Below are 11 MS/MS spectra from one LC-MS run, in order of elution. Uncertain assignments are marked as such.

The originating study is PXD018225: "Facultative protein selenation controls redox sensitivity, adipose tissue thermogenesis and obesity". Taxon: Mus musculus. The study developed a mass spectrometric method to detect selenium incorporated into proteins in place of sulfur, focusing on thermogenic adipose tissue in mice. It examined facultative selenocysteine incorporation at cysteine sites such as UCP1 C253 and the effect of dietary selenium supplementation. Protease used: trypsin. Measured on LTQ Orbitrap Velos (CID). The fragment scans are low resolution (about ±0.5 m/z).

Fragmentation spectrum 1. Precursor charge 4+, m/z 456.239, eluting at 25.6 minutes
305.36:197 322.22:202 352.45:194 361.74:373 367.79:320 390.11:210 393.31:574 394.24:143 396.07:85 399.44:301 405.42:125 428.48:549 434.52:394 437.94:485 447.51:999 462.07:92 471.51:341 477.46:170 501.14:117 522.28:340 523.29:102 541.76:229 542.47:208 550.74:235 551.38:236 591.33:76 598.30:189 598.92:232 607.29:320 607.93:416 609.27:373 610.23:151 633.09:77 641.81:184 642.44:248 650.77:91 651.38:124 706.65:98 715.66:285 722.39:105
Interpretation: [TMT6plex]-VC[Nethylmaleimide]HAHPTLSEAFR [very strong]
Elemental formula: C78[13C]4H125N22[15N]O22S; Cleavages seen: 6 of 12; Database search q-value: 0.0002; Protein match: Dihydrolipoyl dehydrogenase, mitochondrial (Dld, O08749); Protein positions: 483-495
Peak labels:
ion	m/z
y3	393.31
b9(3+)	434.52
y6(2+)	361.74
y5	609.27
y4	522.28
b8(2+)	607.29
b7(3+)	367.79
b10(2+)	715.66
b7(2+)	550.74
y2	322.22
y5 M+1	610.23
y3 M+1	394.24
y6	722.39
y4 M+1	523.29
b9(2+)	650.77
y11(2+)	633.09
y5-H2O	591.33

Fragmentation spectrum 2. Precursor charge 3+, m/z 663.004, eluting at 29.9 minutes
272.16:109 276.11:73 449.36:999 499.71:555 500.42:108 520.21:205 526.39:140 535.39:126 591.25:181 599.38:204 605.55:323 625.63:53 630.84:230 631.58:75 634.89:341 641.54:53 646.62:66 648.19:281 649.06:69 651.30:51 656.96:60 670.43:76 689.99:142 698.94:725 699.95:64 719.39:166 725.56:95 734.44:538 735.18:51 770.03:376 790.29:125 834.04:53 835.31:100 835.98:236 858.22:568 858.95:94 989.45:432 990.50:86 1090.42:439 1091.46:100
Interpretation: [Acetyl]-MFQAAGAAQATPSHEAK[TMT6plex] [very strong]
Elemental formula: C83[13C]4H136N23[15N]O27S; Cleavages seen: 11 of 16; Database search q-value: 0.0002; Protein match: LIM domain-containing protein 2 (Limd2, Q8BGB5); Protein positions: 1-17
Peak labels:
ion	m/z
b3 or y6(2+)	449.36
y12(2+)	698.94
y7(2+)	499.71
y13(2+)	734.44
b11	1090.42
b10	989.45
y14(2+)	770.03
y10(2+)	634.89
y16(3+)	605.55
b6	648.19
b4	520.21
y9(2+)	599.38
b5	591.25
b7	719.39
y12-H2O(2+)	689.99
y8-H2O(2+)	526.39
y8(2+)	535.39
b8	790.29
b11 M+1	1091.46
y13-H2O(2+)	725.56
b10 M+1	990.50
y11(2+)	670.43
b6 M+1	649.06
prec-H2O(3+)	656.96
y15(2+)	834.04

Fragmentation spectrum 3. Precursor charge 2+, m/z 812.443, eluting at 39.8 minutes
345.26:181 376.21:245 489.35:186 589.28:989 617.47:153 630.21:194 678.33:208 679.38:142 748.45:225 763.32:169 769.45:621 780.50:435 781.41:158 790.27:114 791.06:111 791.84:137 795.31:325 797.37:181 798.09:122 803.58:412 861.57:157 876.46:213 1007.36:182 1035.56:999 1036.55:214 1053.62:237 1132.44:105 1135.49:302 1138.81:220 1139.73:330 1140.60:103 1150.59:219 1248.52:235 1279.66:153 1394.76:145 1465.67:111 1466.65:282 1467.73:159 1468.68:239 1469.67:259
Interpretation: [TMT6plex]-DEDSSLMQLK[TMT6plex] [very strong]
Elemental formula: C63[13C]8H120N14[15N]2O24S; Cleavages seen: 8 of 9; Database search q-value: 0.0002
Peak labels:
ion	m/z
y7	1035.56
b3	589.28
prec-H2O(2+)	803.58
b8	1135.49
y1	376.21
b9	1248.52
y4	748.45
y8	1150.59
y7 M+1	1036.55
b6	876.46
y2	489.35
b7	1007.36
b1	345.26
b5	763.32
y5	861.57
y9	1279.66
y3	617.47

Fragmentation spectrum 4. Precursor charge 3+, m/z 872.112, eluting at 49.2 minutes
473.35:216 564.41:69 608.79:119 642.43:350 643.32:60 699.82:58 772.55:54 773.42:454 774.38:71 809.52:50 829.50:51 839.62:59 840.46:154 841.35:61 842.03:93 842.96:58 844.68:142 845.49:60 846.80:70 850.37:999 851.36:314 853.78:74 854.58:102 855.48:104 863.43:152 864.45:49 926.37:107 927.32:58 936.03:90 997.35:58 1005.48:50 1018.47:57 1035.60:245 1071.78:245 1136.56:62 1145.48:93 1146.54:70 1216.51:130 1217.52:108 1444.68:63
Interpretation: [TMT6plex]-SDPDSEATLAC[Nethylmaleimide]PVQTSGQPK[TMT6plex] [strong]
Elemental formula: C105[13C]8H182N26[15N]2O40S; Cleavages seen: 4 of 19; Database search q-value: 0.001; Protein match: Rho GTPase-activating protein 29 (Arhgap29, Q8CGF1); Protein positions: 1210-1229
Peak labels:
ion	m/z
b18(2+)	1071.78
y2	473.35
b10	1216.51
b10(2+)	608.79
b10 M+1	1217.52
b15-H2O(2+)	926.37
b9	1145.48
b9 M+1	1146.54
b11	1444.68
y10(2+)	699.82
y6-NH3	829.50

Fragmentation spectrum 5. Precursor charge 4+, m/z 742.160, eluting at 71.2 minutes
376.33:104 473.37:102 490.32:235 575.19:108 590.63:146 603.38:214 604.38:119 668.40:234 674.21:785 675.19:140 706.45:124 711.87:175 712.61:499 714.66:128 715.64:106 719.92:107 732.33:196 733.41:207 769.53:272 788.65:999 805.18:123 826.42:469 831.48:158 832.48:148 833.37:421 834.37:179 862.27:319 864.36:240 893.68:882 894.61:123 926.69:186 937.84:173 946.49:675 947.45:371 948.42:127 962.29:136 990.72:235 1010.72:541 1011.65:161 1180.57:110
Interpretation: [TMT6plex]-C[Nethylmaleimide]VFELPAENAK[TMT6plex]PHDVEINK[TMT6plex] [very strong]
Elemental formula: C125[13C]12H216N29[15N]3O38S; Cleavages seen: 12 of 18; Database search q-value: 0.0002; Protein match: Vesicle-associated membrane protein-associated protein B (Vapb, Q9QY76); Protein positions: 121-139
Peak labels:
ion	m/z
b16(3+)	788.65
b11(2+)	893.68
y14(3+) or b13(3+)	674.21
y6 or b5	946.49
y14(2+) or b13(2+)	1010.72
b14(3+)	712.61
b17(3+)	826.42
b4	833.37
y11(2+)	862.27
y9(2+)	769.53
b18(3+)	864.36
y2	490.32
y3	603.38
y4	732.33
y12(2+)	926.69
b4 M+1	834.37
y15(3+)	711.87
y5	831.48
y13(2+)	962.29
y10(2+)	805.18
y8	1180.57
y11(3+)	575.19
y1	376.33

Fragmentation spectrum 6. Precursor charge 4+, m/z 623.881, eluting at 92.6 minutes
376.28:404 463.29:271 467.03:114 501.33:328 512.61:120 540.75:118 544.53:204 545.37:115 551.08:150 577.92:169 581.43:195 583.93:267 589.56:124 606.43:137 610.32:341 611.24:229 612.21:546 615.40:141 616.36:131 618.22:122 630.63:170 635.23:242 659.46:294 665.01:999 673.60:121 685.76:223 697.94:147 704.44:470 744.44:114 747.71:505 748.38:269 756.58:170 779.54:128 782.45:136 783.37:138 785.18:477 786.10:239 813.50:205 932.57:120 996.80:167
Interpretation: [TMT6plex]-RLLGLLERPGLSLTQDVLNR [moderate]; else [TMT6plex]-GQISEPLK[TMT6plex]TRGIFETK[TMT6plex] via the M+1 peak [very weak]
Peak labels for the leading candidate:
ion	m/z
b16(3+)	665.01
b3	612.21
y4	501.33
b14(3+)	583.93
b16(2+)	996.80
b5	782.45
y6	744.44

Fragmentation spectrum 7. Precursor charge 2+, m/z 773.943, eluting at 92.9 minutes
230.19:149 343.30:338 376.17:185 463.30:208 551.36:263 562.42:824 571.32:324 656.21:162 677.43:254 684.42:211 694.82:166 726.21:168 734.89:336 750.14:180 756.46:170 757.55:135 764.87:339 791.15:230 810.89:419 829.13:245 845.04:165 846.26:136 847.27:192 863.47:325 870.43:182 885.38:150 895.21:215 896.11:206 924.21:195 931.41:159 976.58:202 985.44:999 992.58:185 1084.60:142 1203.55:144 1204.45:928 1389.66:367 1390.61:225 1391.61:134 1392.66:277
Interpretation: [TMT6plex]-IC[Nethylmaleimide]IWDVSK[TMT6plex] [very strong]
Elemental formula: C66[13C]8H117N13[15N]2O18S; Cleavages seen: 7 of 7; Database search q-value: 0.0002; Protein match: Dual E2 ubiquitin-conjugating enzyme/E3 ubiquitin-protein ligase BIRC6 (Birc6, O88738); Protein positions: 412-419
Peak labels:
ion	m/z
b5	985.44
y7	1204.45
y3	562.42
prec-H2O(2+)	764.87
b1	343.30
y5	863.47
b2	571.32
y4	677.43
b3	684.42
y2	463.30
y6	976.58
y1	376.17
b4	870.43
b6	1084.60

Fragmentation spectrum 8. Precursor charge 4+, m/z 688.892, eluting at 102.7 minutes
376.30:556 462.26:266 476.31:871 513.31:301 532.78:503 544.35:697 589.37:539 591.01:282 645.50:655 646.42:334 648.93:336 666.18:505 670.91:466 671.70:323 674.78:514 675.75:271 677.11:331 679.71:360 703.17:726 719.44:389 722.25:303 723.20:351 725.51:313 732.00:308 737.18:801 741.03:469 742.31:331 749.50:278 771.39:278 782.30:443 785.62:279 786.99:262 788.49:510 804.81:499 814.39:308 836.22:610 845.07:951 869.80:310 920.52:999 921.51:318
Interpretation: [TMT6plex]-QLC[Nethylmaleimide]DHILLNPAVWIHTPAK[TMT6plex] [very strong]
Elemental formula: C122[13C]8H204N30[15N]2O31S; Cleavages seen: 11 of 18; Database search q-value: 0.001; Protein match: Lipopolysaccharide-responsive and beige-like anchor protein (Lrba, Q9ESE1); Protein positions: 567-585
Peak labels:
ion	m/z
y13(2+)	845.07
b5(2+)	476.31
b9(2+)	703.17
y3	544.35
y4	645.50
y1	376.30
b7(2+)	589.37
y10(2+)	674.78
y12(2+)	788.49
b6(2+)	532.78
y5	782.30
y4 M+1	646.42
y11(2+)	732.00
b4	814.39
y8(2+)	591.01
b11(2+)	786.99

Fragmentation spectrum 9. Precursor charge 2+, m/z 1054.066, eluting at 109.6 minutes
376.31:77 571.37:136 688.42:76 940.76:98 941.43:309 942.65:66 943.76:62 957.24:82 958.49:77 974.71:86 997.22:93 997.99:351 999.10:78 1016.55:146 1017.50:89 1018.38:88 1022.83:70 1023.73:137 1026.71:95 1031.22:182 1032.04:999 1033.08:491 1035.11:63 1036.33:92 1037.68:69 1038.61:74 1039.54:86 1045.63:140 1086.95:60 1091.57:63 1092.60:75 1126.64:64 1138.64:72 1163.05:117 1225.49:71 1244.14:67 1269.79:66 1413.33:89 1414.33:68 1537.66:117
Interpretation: [TMT6plex]-LLDENSDC[Nethylmaleimide]LINFK[TMT6plex] [strong]
Elemental formula: C88[13C]8H153N19[15N]2O29S; Cleavages seen: 3 of 12; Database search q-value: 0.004; Protein match: TBC1 domain family member 8B (Tbc1d8b, A3KGB4); Protein positions: 868-880
Peak labels:
ion	m/z
b7	1016.55
b3	571.37
b7 M+1	1017.50
y1	376.31
y6	1091.57

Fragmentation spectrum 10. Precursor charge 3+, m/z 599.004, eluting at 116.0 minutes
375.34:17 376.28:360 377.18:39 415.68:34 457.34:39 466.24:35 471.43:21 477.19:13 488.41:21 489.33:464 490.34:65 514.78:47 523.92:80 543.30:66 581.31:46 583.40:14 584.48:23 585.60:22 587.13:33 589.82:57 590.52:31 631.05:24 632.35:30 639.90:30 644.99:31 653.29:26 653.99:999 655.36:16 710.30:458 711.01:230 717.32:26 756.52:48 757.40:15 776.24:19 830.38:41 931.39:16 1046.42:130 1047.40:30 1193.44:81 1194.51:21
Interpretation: [TMT6plex]-C[Nethylmaleimide]MQLTDFILK[TMT6plex] [very strong]
Elemental formula: C76[13C]8H137N15[15N]2O21S2; Cleavages seen: 7 of 9; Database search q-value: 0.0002
Peak labels:
ion	m/z
b8(2+)	653.99
y2	489.33
b9(2+)	710.30
y1	376.28
b6	1046.42
b7	1193.44
b6(2+)	523.92
y2 M+1	490.34
b6-H2O(2+)	514.78
b4	830.38
y1 M+1	377.18
b5-H2O(2+)	457.34
b5(2+)	466.24
b8-H2O(2+)	644.99
b6 M+1	1047.40
b3	717.32
y3-H2O	584.48
b7 M+1	1194.51
b5	931.39

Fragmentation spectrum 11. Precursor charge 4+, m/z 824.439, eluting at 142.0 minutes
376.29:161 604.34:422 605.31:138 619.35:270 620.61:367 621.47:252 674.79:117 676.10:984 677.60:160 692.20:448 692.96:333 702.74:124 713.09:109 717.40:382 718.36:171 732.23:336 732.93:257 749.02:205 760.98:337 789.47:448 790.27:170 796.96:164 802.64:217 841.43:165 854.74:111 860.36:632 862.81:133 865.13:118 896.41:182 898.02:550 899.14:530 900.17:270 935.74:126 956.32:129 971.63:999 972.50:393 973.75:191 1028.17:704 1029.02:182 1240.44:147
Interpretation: [TMT6plex]-ETELYQYNILEMNAIPAAQGVLC[Nethylmaleimide]K[TMT6plex] [strong]
Elemental formula: C142[13C]8H238N32[15N]2O44S2; Cleavages seen: 8 of 23; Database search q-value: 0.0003; Protein match: Superkiller complex protein 3 (Skic3, F8VPK0); Protein positions: 948-971
Peak labels:
ion	m/z
b14(2+)	971.63
b15(2+)	1028.17
y2	604.34
y3	717.40
b10(2+)	749.02
y3 M+1	718.36
y1	376.29
y10(2+)	677.60
b20(2+) or y9	1240.44
y2 M+1	605.31
y15(2+)	956.32
y11(2+)	713.09